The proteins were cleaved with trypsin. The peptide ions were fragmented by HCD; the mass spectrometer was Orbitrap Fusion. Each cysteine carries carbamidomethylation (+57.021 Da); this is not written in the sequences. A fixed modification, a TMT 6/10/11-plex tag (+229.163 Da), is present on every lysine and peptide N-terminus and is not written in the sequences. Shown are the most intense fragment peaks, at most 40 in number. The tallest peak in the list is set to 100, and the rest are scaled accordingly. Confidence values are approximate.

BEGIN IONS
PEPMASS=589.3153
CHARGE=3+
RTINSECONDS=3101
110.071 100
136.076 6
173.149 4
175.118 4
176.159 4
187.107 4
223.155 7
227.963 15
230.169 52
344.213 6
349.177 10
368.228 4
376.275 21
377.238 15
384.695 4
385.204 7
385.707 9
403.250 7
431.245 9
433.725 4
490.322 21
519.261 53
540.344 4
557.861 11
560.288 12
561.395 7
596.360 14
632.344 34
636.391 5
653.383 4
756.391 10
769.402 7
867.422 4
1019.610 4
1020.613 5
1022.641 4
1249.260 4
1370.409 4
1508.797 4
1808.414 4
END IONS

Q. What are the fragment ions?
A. 376.275 [y1], 596.360 [y3], 756.391 [y4], 519.261 [b3], 632.344 [b4], 769.402 [b5], 385.204 [b5++], 867.422 [y5-NH3], 110.071 [Imm-H], 136.076 [Imm-Y], 230.169 [intact tag]

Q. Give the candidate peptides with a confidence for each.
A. SSDLHLQCGYK, probability 99%

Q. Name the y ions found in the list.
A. y1, y3 and y4.

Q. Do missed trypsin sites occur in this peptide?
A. None present.